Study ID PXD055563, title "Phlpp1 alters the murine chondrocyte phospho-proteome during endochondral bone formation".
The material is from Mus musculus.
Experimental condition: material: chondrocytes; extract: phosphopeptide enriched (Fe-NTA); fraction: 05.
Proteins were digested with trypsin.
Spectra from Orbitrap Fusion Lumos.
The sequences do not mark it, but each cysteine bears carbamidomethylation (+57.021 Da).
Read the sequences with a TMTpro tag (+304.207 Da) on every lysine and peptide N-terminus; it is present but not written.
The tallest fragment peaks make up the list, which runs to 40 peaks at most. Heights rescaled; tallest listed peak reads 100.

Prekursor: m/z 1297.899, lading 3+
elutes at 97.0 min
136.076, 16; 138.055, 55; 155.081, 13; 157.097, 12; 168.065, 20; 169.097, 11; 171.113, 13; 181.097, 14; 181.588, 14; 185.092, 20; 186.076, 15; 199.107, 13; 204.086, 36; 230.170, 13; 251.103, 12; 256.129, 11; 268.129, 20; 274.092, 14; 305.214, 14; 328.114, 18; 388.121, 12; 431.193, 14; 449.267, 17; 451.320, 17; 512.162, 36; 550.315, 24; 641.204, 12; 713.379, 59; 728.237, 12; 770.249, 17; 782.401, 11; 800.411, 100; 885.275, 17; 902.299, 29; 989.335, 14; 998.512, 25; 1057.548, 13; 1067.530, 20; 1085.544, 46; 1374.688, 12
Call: GSTYSPTSPGYSPTSPTYSLTSPAISPDDS[Phospho]DEEN - unlikely; GSTYSPTSPGYSPTSPTYSLTSPAIS[Phospho]PDDSDEEN - unlikely; GSTYSPTSPGYS[Phospho]PTSPTYSLTSPAISPDDSDEEN - unlikely
Localization is not certain.
Precursor neutral mass: 3890.675 Da
Fragment matches for the first candidate:
b(5): 800.411
b(4): 713.379
b(8): 1085.544
y(8)-H3PO4: 902.299
b(7): 998.512
b(3): 550.315
b(8)-H2O: 1067.530
int(SP): 185.092
int(PDD): 328.114
b(2): 449.267
imm. Y: 136.076
y(9)-H3PO4: 989.335
whole tag: 305.214
int(PT-H2O): 181.097
int(PT-CO): 171.113
int(PG): 155.081
a(8): 1057.548
int(PT): 199.107
int(SP-CO): 157.097
int(YS): 251.103
b(5)-H2O: 782.401
int(PA): 169.097
int(SPA): 256.129